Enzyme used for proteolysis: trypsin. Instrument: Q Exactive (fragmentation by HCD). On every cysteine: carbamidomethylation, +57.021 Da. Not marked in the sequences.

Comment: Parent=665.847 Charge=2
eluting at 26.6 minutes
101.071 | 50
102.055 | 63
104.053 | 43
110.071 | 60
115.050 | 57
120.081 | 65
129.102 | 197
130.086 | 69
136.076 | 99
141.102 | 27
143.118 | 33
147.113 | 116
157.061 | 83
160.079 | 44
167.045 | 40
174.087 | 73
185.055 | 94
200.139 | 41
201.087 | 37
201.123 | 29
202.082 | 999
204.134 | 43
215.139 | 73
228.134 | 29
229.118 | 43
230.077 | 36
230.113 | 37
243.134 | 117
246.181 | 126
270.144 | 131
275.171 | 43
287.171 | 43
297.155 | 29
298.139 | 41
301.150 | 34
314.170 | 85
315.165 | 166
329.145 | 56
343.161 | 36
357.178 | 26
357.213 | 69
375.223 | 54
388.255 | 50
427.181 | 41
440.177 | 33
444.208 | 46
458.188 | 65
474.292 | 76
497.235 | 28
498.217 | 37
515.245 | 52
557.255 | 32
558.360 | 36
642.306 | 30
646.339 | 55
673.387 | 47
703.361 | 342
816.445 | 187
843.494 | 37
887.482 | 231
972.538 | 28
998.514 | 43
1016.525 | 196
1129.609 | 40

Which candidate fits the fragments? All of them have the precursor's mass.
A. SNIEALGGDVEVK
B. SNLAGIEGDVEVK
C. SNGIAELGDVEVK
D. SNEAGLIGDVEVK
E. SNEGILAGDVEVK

Option A.

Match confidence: high
Fragment assignments:
102.055	E immonium
115.050	internal GG
129.102	y1-H2O
130.086	y1-NH3
147.113	y1
174.087	a2
185.055	b2-NH3
200.139	internal NI-CO
201.087	internal EA
201.123	internal VE-CO
202.082	b2
215.139	internal IE-CO
228.134	internal NI
229.118	internal VE
230.077	internal GGD
243.134	internal IE
246.181	y2
287.171	a3
297.155	b3-H2O
298.139	b3-NH3
314.170	internal IEA
315.165	b3
329.145	internal GGDV
343.161	internal LGGD
357.178	internal NIE
357.213	y3-H2O
375.223	y3
427.181	b4-NH3
444.208	b4
474.292	y4
497.235	b5-H2O
498.217	b5-NH3
515.245	b5
646.339	y6
703.361	y7
816.445	y8
887.482	y9
998.514	y10-H2O
1016.525	y10
1129.609	y11